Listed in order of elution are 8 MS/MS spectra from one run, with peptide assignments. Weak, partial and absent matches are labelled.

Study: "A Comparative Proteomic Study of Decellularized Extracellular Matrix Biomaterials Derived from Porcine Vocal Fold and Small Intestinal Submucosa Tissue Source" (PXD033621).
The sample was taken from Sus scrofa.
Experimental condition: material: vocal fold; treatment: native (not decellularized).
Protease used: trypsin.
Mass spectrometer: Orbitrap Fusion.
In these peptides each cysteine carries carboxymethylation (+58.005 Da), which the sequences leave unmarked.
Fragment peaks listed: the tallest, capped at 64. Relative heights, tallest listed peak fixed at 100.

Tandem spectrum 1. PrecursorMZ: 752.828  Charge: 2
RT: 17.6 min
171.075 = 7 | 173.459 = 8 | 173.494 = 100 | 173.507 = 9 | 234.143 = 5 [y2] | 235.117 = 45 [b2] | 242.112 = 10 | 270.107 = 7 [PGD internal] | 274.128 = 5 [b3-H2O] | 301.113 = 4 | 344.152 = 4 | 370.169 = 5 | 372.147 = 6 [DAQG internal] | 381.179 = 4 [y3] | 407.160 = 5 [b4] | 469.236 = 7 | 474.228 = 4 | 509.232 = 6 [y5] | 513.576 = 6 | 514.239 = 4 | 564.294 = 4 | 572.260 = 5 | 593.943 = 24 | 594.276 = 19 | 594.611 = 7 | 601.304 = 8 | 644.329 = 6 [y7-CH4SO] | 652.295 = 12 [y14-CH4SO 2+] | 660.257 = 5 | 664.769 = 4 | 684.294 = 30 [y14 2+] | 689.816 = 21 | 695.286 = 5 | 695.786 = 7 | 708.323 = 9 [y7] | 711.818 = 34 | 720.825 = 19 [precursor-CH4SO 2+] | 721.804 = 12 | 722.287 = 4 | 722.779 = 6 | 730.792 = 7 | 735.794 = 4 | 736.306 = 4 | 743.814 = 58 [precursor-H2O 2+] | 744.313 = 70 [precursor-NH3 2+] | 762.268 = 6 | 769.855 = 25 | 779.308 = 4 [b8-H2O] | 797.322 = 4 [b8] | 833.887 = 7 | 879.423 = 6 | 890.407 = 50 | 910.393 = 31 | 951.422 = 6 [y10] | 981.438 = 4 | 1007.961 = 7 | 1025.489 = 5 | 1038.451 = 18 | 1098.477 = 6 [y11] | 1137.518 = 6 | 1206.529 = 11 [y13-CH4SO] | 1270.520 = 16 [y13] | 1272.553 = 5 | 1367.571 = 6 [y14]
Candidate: HPGDFGADAQGAM(ox)SK
Probability correct: 99%
Also possible: none
Calculated monoisotopic mass: 1503.6412 Da | Share of listed intensity explained: 40% | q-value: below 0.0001

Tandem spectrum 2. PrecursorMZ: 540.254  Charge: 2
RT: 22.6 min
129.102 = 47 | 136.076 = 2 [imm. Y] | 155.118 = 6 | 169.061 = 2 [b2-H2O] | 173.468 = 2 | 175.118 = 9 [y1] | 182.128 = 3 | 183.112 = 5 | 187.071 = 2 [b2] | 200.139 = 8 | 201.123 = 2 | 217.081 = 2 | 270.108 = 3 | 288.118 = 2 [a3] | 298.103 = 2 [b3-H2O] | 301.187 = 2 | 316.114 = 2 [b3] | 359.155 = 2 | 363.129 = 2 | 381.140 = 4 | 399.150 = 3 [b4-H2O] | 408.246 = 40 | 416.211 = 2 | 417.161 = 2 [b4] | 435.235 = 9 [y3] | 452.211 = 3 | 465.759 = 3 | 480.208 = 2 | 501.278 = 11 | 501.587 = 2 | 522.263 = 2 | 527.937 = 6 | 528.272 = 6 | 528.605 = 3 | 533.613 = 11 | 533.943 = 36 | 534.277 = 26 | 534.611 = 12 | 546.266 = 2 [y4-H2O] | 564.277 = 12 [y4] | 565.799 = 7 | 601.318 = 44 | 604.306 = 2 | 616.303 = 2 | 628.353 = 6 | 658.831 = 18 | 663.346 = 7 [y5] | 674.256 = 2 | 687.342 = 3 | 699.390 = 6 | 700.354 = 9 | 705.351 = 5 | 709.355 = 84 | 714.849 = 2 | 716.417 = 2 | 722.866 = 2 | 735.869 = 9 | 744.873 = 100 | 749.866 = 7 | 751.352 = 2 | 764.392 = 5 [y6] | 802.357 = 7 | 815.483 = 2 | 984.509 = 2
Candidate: EGETVEPYR
Probability correct: 90%
Also possible: none
Calculated monoisotopic mass: 1078.4931 Da | Share of listed intensity explained: 9% | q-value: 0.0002

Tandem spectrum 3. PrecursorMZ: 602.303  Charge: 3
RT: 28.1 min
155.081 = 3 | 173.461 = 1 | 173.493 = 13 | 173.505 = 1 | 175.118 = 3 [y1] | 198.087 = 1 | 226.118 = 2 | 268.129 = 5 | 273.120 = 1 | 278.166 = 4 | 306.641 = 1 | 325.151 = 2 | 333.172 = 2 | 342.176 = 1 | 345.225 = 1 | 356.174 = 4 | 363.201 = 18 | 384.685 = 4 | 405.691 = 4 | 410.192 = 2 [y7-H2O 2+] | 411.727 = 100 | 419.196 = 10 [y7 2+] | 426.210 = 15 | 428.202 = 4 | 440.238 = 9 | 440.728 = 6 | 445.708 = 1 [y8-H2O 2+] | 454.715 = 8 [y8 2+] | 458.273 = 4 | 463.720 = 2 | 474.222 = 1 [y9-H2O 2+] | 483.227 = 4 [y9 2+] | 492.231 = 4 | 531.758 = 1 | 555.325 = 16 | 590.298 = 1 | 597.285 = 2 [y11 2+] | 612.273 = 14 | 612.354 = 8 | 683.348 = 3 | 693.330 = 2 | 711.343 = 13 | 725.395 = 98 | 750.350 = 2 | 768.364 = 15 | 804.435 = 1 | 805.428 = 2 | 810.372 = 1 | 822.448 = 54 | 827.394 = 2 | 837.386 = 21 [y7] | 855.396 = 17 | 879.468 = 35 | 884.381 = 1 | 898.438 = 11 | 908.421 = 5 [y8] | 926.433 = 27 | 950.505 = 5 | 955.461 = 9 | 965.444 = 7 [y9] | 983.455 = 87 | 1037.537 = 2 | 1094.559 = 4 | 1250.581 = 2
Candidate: QLLQEEVGAVGM(ox)EVMR
Probability correct: 50%
Also possible: QLLQEEVGAVGMEVM(ox)R 35%
These differ only in where the modification sits.

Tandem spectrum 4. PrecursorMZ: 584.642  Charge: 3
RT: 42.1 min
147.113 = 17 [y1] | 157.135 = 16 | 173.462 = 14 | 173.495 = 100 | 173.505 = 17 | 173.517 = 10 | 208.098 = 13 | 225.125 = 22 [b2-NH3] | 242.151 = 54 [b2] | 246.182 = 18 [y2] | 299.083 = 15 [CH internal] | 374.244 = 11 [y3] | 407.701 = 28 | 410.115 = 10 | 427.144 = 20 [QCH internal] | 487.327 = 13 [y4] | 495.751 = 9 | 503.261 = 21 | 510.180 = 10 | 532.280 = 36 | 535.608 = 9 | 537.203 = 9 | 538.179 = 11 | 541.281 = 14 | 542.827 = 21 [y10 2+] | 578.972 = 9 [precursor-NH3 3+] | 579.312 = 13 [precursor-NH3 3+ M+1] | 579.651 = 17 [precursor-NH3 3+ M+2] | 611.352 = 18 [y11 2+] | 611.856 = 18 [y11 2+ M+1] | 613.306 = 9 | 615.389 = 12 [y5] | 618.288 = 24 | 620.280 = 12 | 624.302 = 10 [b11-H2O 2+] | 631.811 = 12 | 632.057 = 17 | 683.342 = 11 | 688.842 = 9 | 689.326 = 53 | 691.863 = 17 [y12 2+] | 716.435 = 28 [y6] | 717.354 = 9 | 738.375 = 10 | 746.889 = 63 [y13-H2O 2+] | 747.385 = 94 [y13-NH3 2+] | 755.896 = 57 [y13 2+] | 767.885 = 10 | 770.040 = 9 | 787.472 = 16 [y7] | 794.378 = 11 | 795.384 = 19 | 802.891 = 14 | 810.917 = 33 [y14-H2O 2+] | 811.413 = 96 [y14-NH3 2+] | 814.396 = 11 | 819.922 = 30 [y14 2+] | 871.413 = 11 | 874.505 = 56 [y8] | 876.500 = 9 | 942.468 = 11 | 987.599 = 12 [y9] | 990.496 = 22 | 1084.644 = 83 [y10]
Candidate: LQQCHPLSATQIQVK
Probability correct: 99%
Also possible: none
Calculated monoisotopic mass: 1750.9036 Da | Share of listed intensity explained: 59% | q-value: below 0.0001

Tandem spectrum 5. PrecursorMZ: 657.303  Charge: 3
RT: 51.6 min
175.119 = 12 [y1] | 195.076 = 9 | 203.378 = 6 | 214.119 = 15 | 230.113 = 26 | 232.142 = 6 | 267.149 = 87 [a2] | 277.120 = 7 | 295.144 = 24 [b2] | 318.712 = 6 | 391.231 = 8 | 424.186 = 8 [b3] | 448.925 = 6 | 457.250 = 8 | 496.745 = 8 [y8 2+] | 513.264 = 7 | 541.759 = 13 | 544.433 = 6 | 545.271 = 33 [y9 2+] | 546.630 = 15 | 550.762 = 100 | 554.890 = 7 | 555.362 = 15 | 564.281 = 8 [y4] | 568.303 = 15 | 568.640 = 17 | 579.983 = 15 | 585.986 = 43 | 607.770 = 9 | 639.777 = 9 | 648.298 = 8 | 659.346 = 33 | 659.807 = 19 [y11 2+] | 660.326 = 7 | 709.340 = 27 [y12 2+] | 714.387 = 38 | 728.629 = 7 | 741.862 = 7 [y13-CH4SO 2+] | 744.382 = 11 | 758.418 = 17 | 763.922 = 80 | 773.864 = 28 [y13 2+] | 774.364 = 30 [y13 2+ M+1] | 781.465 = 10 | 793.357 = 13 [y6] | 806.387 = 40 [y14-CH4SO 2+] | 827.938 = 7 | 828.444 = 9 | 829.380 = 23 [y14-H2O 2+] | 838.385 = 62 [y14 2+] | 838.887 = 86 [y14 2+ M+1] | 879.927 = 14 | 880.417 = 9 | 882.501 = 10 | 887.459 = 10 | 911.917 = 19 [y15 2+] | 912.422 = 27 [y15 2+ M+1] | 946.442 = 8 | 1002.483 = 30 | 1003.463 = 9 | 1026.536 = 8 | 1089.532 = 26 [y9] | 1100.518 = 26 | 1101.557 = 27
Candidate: FFEEVNDPAKNDM(ox)LER
Probability correct: 99%
Also possible: none
Calculated monoisotopic mass: 1968.8887 Da | Share of listed intensity explained: 44% | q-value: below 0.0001

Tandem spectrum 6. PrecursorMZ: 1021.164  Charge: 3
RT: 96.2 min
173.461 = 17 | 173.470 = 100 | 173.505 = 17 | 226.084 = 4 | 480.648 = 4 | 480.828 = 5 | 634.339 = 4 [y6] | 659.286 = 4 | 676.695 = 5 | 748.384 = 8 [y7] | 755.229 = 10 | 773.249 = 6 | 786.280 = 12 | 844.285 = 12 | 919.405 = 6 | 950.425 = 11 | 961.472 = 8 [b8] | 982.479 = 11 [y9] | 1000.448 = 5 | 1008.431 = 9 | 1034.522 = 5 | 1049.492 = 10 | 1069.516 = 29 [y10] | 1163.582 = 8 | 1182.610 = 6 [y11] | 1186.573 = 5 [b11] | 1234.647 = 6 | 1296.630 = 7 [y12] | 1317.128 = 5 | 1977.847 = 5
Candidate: IITNQYNNPAGLYSSENISSFNSALESK
Probability correct: 90%
Also possible: none
Calculated monoisotopic mass: 3060.4676 Da | Share of listed intensity explained: 23% | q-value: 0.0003

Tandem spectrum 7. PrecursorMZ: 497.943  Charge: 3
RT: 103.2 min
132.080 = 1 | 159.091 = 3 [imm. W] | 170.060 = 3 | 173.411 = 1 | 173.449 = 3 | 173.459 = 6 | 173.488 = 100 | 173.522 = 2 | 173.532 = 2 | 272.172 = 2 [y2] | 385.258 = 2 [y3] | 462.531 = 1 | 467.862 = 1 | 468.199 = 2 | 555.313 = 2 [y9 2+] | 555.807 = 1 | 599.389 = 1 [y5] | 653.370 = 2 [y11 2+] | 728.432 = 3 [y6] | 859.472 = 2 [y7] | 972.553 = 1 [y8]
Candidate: WPVHLMETLLPR
Probability correct: 90%
Also possible: none
Calculated monoisotopic mass: 1490.8068 Da | Share of listed intensity explained: 12% | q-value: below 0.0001

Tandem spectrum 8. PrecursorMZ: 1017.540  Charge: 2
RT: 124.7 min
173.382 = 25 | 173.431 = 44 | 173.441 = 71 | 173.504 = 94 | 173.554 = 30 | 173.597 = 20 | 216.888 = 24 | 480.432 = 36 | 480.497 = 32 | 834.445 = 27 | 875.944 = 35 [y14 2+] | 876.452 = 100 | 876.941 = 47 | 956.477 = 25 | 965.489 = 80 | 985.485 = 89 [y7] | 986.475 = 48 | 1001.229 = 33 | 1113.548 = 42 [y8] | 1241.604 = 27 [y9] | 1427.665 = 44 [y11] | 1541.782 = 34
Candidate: AVLPLLDAQQPCYLLYR
Probability correct: 90%
Also possible: none
Calculated monoisotopic mass: 2033.0656 Da | Share of listed intensity explained: 23% | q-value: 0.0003